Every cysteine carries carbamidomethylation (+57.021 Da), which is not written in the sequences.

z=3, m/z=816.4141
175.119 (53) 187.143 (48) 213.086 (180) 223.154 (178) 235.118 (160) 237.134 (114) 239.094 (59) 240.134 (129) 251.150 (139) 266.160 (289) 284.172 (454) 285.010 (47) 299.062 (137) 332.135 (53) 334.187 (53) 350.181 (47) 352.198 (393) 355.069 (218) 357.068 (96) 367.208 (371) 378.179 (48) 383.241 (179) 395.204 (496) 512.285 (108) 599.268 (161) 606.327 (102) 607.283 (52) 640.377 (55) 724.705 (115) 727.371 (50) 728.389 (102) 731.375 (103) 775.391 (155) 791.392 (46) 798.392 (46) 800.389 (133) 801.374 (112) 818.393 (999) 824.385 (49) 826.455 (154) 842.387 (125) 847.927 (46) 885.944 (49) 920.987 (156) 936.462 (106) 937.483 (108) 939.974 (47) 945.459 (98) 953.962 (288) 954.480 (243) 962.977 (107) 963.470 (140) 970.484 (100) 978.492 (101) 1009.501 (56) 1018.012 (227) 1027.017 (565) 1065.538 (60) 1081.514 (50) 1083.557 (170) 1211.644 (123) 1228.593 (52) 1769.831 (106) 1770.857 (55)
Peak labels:
m/z 284.172: y2 +HK
m/z 383.241: y3 +V
m/z 512.285: y4 +E
m/z 640.377: y5 +K
m/z 826.455: y6 +W
m/z 1083.557: y8 +EQ
m/z 1211.644: y9 +K
m/z 606.327: y9^2
m/z 920.987: y15^2
m/z 978.492: y16^2 +D
m/z 1027.017: y17^2 +P
m/z 395.204: b3 +(carb)-TLH
m/z 607.283: b5 +PD
m/z 266.160: y2-H2O
m/z 937.483: y7-NH3
m/z 1065.538: y8-H2O
m/z 1018.012: y17-H2O^2
m/z 240.134: b2-H2O
m/z 367.208: a3
m/z 599.268: int PDLGTD
Best match: (carb)-TLHPDLGTDKDKEQWKEVHK (firm, 99%)
Molecular formula: C107H167N31O35
Calculated monoisotopic mass: 2446.2241 Da
Precursor error: -1.5 ppm
Matched intensity: 42%
From protein: L-lactate dehydrogenase A chain (LDHA, P00338)
Protein positions: 213-232
Precursor neutral mass: 2446.220 Da

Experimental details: The biological material was derived from Homo sapiens. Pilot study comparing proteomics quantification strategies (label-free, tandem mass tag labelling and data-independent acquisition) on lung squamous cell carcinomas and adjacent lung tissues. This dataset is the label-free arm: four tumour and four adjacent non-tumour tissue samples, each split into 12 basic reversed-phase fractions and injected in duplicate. Experimental condition: material: lung tissue; clinical group: lung squamous cell carcinoma tumor; method: label-free LC-MS/MS, Q Exactive, basic reversed-phase fractionation; fraction: bRPLC fraction 09. The peptides result from digestion with trypsin. Peptide fragmentation: HCD.